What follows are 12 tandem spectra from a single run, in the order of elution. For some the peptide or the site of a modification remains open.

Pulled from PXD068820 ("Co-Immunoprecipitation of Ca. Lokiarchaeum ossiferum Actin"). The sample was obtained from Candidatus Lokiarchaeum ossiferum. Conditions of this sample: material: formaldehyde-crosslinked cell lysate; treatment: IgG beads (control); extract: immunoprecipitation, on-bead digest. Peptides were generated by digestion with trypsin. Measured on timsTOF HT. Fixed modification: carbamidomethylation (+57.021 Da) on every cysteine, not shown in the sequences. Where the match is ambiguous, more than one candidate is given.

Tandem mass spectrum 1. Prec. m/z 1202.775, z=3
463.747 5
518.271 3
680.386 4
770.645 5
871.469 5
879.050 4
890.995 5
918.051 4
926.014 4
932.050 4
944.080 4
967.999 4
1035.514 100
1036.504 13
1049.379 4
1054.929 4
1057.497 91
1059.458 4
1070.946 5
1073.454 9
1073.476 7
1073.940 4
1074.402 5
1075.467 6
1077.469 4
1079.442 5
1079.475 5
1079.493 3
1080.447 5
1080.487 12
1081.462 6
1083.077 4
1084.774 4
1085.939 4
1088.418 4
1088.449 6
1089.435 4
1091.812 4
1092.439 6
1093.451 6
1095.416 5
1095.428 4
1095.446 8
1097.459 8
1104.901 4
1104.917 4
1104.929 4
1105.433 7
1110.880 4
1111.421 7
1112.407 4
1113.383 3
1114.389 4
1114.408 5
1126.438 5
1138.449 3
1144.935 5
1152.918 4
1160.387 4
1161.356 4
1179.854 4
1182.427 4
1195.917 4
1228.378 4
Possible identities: no peptide assigned

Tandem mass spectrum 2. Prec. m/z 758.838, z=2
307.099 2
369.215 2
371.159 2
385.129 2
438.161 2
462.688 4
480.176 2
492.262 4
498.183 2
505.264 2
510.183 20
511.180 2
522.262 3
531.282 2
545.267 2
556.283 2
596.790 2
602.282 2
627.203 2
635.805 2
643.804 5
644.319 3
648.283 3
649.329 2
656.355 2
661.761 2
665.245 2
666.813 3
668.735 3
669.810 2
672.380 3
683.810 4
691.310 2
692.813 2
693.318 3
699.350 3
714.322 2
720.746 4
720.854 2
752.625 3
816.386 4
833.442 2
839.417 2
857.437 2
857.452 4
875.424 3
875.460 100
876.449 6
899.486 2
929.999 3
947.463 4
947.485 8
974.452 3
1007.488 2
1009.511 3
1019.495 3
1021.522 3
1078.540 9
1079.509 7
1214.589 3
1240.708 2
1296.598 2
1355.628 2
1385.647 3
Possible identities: not identified

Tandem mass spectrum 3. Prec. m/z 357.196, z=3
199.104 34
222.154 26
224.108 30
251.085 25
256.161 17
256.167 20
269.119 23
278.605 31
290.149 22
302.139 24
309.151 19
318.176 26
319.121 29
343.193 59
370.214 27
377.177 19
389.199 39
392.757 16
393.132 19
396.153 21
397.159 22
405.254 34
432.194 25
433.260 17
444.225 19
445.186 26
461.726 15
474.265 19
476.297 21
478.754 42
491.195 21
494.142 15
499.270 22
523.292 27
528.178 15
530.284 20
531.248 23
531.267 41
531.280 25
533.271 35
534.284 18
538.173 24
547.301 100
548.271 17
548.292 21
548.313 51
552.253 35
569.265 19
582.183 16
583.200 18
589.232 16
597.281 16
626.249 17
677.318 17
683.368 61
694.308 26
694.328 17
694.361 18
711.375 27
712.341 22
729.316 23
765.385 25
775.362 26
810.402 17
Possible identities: unassigned

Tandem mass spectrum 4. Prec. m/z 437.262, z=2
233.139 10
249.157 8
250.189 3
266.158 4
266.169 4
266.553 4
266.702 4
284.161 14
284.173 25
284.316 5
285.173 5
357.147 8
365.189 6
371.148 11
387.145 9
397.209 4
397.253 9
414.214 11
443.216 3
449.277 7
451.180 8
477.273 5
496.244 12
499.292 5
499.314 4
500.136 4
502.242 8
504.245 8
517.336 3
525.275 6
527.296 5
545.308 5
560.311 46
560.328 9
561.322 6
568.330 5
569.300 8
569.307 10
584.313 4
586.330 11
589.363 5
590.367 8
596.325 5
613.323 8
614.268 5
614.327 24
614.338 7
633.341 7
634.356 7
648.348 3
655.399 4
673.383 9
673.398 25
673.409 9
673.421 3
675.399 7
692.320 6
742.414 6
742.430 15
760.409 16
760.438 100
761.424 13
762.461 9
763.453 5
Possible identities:
1. ISLYLHK (confidence 0.80)
Fragment assignments:
760.438  y_6
560.311  y_4
284.173  y_2
673.398  y_5
742.430  y_6-H2O
414.214  int(YLH)
397.253  y_3
449.277  a_4
477.273  b_4
527.296  int(LYLH)
266.158  y_2-H2O

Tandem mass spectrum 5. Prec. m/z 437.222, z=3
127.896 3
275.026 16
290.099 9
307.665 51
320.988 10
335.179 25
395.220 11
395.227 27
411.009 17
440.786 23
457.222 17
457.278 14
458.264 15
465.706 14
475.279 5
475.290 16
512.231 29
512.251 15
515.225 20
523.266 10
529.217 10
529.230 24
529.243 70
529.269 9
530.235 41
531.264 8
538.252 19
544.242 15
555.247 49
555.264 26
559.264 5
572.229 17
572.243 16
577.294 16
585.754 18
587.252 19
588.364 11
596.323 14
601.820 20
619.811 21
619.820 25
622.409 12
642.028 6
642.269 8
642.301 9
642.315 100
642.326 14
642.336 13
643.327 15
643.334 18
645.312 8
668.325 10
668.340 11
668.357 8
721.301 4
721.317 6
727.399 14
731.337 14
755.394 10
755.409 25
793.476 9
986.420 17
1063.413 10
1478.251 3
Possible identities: no confident match

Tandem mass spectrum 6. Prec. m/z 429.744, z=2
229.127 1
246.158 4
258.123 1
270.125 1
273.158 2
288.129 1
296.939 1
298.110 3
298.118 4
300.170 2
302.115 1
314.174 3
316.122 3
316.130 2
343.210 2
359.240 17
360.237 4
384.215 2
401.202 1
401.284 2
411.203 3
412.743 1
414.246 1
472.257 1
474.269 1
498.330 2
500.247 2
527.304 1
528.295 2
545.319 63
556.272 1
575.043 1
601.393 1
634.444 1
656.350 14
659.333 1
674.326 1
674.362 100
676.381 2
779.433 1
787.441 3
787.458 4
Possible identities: unassigned

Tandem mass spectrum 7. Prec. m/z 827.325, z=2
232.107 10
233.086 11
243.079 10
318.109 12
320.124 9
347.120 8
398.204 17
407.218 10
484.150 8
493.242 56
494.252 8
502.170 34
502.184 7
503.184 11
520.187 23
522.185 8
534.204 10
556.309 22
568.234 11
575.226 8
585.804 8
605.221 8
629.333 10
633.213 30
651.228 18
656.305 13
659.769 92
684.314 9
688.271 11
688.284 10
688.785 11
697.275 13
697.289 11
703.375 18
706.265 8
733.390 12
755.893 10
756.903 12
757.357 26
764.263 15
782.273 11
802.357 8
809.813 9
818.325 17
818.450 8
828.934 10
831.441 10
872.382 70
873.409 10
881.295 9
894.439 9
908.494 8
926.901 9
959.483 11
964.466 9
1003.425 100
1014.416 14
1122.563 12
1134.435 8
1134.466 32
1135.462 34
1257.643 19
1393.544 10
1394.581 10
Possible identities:
1. EMGW(ox)MMDTYSMQK (confidence 0.55)
2. EM(ox)GWMMDTYSMQK (confidence 0.40)
Too few site-determining ions to place the modification firmly.
Fragment assignments, taking the likeliest candidate:
1003.425  y_8
659.769  y_10-H2O^2+
872.382  y_7
493.242  y_4
502.170  b_4-H2O
1135.462  y_9 13C
1134.466  y_9
633.213  b_5-H2O
757.357  y_6
520.187  b_4
651.228  b_5
818.325  precursor-H2O^2+
764.263  b_6-H2O
656.305  y_5
318.109  b_3
688.785  y_11-H2O^2+ 13C
697.289  y_11^2+
782.273  b_6
688.284  y_11-H2O^2+
243.079  b_2-H2O
1393.544  y_11
522.185  int(MGW(ox)M)

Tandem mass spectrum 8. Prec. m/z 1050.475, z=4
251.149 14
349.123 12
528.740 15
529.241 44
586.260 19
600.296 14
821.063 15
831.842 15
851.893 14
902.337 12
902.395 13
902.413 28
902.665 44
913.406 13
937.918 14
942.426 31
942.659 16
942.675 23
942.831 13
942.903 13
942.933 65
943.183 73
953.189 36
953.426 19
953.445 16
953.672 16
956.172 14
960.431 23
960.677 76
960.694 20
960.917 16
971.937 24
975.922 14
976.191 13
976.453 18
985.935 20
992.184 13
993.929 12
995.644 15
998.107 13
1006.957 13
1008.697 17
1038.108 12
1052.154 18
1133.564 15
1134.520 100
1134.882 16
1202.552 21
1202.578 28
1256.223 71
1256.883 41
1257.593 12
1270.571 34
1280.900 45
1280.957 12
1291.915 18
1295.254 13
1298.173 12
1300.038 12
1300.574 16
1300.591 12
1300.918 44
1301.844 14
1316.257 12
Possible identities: no peptide assigned

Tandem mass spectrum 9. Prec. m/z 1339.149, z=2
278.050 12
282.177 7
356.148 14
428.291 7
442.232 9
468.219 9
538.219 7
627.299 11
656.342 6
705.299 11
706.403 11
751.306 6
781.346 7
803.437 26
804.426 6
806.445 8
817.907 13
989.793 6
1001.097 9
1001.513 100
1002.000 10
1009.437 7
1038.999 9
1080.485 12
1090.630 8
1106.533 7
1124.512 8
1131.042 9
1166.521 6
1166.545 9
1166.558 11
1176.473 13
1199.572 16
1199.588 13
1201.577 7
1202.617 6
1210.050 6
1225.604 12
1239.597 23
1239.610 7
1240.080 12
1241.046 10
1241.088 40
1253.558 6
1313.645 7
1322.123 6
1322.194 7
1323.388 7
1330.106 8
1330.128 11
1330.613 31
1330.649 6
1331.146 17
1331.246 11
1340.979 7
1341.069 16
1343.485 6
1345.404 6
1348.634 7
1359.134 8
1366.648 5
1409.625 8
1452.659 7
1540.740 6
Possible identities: unknown

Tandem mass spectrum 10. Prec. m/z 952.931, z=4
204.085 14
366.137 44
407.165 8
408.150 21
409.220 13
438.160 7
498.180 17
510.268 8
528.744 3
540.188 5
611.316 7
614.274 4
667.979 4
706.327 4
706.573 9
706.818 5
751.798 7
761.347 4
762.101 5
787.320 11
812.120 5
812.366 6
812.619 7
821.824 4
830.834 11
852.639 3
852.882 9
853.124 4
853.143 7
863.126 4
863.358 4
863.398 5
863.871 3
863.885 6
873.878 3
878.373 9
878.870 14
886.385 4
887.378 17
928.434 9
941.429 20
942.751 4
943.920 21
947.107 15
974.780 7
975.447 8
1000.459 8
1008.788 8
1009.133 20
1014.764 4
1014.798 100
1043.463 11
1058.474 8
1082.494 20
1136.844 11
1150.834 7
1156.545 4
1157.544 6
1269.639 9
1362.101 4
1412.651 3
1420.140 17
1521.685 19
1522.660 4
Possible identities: not identified

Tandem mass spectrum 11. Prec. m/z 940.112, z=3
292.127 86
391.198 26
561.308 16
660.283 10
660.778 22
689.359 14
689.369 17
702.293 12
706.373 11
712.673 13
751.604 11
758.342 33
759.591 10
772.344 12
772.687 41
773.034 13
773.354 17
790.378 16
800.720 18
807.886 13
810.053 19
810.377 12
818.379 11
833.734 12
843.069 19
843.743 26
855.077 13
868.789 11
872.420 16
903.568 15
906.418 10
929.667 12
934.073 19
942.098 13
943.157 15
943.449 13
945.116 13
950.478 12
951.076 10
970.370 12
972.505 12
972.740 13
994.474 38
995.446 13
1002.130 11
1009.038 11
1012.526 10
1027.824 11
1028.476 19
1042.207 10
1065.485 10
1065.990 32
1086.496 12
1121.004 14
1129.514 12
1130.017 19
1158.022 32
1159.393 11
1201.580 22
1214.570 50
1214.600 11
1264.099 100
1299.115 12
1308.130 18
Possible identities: no reliable match

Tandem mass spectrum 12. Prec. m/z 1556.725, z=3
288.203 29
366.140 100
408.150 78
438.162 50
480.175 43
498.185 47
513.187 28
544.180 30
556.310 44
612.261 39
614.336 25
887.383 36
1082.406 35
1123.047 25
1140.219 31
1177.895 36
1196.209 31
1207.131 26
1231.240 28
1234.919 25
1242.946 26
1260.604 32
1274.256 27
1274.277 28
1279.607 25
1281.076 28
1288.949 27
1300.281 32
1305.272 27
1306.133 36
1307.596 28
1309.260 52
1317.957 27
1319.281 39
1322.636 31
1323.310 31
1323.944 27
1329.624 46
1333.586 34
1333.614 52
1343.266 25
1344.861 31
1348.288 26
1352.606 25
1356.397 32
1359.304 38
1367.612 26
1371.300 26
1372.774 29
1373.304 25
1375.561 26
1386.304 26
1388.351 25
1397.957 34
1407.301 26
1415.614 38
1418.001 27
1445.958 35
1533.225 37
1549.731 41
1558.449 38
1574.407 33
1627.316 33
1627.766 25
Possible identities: none found